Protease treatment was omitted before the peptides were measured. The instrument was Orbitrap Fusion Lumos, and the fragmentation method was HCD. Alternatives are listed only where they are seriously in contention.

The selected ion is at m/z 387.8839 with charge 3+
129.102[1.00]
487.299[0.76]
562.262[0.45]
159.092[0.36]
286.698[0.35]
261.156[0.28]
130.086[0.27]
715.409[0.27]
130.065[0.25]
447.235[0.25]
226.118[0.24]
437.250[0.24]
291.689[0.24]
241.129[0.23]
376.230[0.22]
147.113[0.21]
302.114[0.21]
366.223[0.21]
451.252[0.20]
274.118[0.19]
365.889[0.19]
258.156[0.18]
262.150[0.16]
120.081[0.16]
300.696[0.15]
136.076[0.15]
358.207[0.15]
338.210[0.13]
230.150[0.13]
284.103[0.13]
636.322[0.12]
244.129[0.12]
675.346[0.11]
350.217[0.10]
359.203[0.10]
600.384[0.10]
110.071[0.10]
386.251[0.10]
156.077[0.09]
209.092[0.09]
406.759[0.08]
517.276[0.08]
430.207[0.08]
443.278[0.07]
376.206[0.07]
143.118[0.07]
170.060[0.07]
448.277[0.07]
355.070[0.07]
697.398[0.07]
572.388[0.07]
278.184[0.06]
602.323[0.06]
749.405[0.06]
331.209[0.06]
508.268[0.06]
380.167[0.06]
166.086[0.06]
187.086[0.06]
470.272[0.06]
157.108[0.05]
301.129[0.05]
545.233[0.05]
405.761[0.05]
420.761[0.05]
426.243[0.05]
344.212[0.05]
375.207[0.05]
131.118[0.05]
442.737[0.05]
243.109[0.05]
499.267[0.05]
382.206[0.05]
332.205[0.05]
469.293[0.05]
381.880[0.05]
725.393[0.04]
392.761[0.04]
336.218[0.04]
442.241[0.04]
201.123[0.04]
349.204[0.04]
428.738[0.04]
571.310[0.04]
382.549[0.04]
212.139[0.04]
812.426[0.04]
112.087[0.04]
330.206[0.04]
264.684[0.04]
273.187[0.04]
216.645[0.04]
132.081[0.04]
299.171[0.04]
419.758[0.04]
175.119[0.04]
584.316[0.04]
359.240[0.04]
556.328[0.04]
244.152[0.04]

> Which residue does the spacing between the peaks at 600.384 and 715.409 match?
The observed gap, 115.025, agrees with the residue mass of aspartate (D), 115.027.

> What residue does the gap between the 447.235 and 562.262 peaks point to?
They sit 115.027 apart, and that matches aspartate (D) (residue mass 115.027).

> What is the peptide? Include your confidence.
TRTKIDWNK
Assignment confidence: 99%

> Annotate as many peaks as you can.
y1-H2O 129.102, b4 487.299, y4 562.262, immonium W 159.092, y2 261.156, y1-NH3 130.086, b6 715.409, y3 447.235, b5-H2O^2 291.689, b2-NH3 241.129, y1 147.113, int DW 302.114, b7^2 451.252, int DW-CO 274.118, b2 258.156, b5^2 300.696, b6^2 358.207, int TK 230.150, y2-NH3 244.129, y5 675.346, b3 359.203, b5 600.384, int RTK 386.251, y3-NH3 430.207, b6-H2O 697.398, a5 572.388, a3 331.209, b8^2 508.268, b4-NH3 470.272, int WN 301.129, y4-NH3 545.233, b7-NH3^2 442.737, b8-H2O^2 499.267, precursor-NH3^3 382.206, precursor-H2O^3 381.880, b7-H2O^2 442.241, b6-H2O^2 349.204, int TK-H2O 212.139, immonium R-NH3 112.087, b4^2 244.152

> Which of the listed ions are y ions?
y1, y2, y3, y4 and y5.